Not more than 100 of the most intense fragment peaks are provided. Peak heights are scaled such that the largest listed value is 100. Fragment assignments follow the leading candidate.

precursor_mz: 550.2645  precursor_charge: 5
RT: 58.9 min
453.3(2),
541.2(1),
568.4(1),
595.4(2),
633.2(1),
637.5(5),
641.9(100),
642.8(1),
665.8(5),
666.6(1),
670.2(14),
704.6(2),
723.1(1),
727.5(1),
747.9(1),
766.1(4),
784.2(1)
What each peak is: b19^3 (766.1)
Possible peptides:
1. ALGEHLFEHFIEAKEIEWDMFR (fairly confident)
PTMs: none
Mass error: -12.8 ppm
Bond coverage: 1 of 21
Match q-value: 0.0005
Organism: Bacillus subtilis
Observed mass: 2746.286 Da
Order not shown by the fragments: A1-D19, M20-R22

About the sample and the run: The sample material stems from Bacillus subtilis subsp. subtilis str. 168. Recorded for this sample: strain: 168 trp+; material: cells (intracellular proteins); extract: Arg-C digest; method: LTQ Orbitrap Elite, CID. The experiment used CID for fragmentation. Fragments were measured at unit resolution, so match them within 0.5 m/z.